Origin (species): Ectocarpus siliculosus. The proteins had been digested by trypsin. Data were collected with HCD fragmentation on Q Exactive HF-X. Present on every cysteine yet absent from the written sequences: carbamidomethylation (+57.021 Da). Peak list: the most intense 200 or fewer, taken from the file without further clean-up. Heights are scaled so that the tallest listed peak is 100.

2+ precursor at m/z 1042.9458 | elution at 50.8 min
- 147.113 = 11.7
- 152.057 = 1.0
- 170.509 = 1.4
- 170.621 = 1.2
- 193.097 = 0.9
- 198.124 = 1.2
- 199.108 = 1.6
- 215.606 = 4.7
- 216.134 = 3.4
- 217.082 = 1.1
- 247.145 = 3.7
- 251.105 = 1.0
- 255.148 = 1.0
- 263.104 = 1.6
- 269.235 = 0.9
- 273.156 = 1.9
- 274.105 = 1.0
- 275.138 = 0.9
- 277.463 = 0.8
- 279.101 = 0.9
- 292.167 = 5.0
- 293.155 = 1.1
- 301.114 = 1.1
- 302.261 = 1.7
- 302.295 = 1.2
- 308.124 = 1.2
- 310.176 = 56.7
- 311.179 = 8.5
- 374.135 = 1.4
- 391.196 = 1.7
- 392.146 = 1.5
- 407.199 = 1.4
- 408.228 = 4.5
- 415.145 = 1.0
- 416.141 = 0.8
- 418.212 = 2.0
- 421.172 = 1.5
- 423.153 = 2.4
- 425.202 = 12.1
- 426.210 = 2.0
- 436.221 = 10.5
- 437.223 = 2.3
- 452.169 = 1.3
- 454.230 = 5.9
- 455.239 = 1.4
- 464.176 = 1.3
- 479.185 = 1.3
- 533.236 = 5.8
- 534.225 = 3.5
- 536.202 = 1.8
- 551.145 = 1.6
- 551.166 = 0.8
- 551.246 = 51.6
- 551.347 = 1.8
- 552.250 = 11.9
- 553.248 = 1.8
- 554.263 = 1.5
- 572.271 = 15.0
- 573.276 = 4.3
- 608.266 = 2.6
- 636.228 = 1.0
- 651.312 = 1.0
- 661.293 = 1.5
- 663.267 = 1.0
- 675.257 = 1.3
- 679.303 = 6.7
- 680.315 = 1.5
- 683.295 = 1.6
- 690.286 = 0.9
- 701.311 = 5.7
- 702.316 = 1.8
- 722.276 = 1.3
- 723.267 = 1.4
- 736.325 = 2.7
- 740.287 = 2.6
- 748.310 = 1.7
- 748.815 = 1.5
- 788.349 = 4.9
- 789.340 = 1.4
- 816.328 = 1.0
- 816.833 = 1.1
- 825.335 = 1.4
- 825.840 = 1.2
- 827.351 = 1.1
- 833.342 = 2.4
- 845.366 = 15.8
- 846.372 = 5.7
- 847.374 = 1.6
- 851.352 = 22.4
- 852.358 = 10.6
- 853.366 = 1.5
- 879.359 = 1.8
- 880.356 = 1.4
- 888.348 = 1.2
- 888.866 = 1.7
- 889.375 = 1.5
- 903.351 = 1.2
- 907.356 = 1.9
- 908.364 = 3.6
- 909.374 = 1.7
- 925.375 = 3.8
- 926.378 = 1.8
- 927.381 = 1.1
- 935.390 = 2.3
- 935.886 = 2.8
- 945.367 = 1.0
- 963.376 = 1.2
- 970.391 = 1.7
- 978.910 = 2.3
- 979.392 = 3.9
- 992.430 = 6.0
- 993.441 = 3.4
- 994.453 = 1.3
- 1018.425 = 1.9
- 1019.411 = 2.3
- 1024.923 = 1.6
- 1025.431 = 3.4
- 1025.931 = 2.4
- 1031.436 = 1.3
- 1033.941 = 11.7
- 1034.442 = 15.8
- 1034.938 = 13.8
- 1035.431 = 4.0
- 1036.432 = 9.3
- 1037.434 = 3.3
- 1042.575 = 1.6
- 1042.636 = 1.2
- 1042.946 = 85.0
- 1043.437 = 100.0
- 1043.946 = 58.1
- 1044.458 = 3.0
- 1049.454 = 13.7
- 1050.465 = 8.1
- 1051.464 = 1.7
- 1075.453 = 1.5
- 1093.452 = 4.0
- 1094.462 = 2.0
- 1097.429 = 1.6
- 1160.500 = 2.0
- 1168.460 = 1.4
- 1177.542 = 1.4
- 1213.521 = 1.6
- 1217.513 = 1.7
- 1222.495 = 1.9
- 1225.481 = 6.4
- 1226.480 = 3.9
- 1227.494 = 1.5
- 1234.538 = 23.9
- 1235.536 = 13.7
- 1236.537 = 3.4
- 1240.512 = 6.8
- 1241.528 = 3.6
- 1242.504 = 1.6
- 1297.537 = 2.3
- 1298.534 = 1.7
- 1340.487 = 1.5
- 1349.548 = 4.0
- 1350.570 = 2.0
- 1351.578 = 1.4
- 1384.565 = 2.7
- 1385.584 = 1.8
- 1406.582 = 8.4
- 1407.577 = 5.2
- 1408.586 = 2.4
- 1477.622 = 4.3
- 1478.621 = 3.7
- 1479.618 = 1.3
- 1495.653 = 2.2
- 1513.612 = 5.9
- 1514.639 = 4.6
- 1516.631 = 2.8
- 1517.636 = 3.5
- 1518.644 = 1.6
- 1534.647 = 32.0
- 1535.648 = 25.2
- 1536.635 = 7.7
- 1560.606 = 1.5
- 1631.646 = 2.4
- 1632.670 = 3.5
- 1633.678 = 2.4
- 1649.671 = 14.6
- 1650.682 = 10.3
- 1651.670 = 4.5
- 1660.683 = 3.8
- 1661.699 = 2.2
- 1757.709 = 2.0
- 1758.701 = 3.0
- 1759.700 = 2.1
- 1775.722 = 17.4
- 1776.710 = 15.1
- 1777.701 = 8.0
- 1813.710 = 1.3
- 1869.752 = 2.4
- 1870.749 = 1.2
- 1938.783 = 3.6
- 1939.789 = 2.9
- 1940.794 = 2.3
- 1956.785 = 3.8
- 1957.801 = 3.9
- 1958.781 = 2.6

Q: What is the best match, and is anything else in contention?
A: KSGYN[Deamidated]GAGDGQGFGSEFDYK (99%)

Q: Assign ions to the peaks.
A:
147.113 y1
310.176 y2
425.202 y3
572.271 y4
701.311 y5
788.349 y6
845.366 y7
992.430 y8
1049.454 y9
1234.538 y11
1349.548 y12
1406.582 y13
1477.622 y14
1534.647 y15
1649.671 y16
825.335 y16^2
1869.752 y18
935.390 y18^2
1956.785 y19
216.134 b2
273.156 b3
436.221 b4
551.246 b5
608.266 b6
679.303 b7
736.325 b8
851.352 b9
908.364 b10
1036.432 b11
1093.452 b12
1240.512 b13
1297.537 b14
1384.565 b15
1513.612 b16
1660.683 b17
1775.722 b18
1938.783 b19
292.167 y2-H2O
554.263 y4-H2O
683.295 y5-H2O
827.351 y7-H2O
1031.436 y9-H2O
1160.500 y10-NH3
1217.513 y11-NH3
1516.631 y15-H2O
1631.646 y16-H2O
816.328 y16-H2O^2
816.833 y16-NH3^2
970.391 y19-NH3^2
198.124 b2-H2O
199.108 b2-NH3
255.148 b3-H2O
418.212 b4-H2O
533.236 b5-H2O
534.225 b5-NH3
661.293 b7-H2O
833.342 b9-H2O
1018.425 b11-H2O
1019.411 b11-NH3
1075.453 b12-H2O
1222.495 b13-H2O
748.310 b16-H2O^2
1757.709 b18-H2O
1758.701 b18-NH3
879.359 b18-H2O^2
651.312 a7
1033.941 precursor-H2O^2
1042.946 precursor^2
217.082 SE internal
263.104 FD internal
274.105 GSE internal
301.114 DGQ internal
308.124 SGY internal
374.135 EFD-H2O internal
392.146 EFD internal
421.172 FGSE internal
423.153 SGYN[Deamidated] internal
311.179 y2 iso1
426.210 y3 iso1
437.223 b4 iso1
552.250 b5 iso1
573.276 y4 iso1
702.316 y5 iso1
748.815 b16-H2O^2 iso1
825.840 y16^2 iso1
846.372 y7 iso1
847.374 y7 iso2
852.358 b9 iso1
853.366 b9 iso2
909.374 b10 iso1
935.886 y18^2 iso1
993.441 y8 iso1
994.453 y8 iso2
1034.442 precursor-H2O^2 iso1
1034.938 precursor-H2O^2 iso2
1035.431 precursor-H2O^2 iso3
1037.434 b11 iso1
1050.465 y9 iso1
1051.464 y9 iso2
1094.462 b12 iso1
1235.536 y11 iso1
1236.537 y11 iso2
1298.534 b14 iso1
1407.577 y13 iso1
1408.586 y13 iso2
1478.621 y14 iso1
1479.618 y14 iso2
1517.636 y15-H2O iso1
1518.644 y15-H2O iso2
1535.648 y15 iso1
1650.682 y16 iso1
1661.699 b17 iso1
1759.700 b18-NH3 iso1
1870.749 y18 iso1
1939.789 b19 iso1
1940.794 b19 iso2
1957.801 y19 iso1

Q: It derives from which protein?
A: Imm downregulated 23 (Esi_0085_0010, D7G7Q2), residues 162 to 181.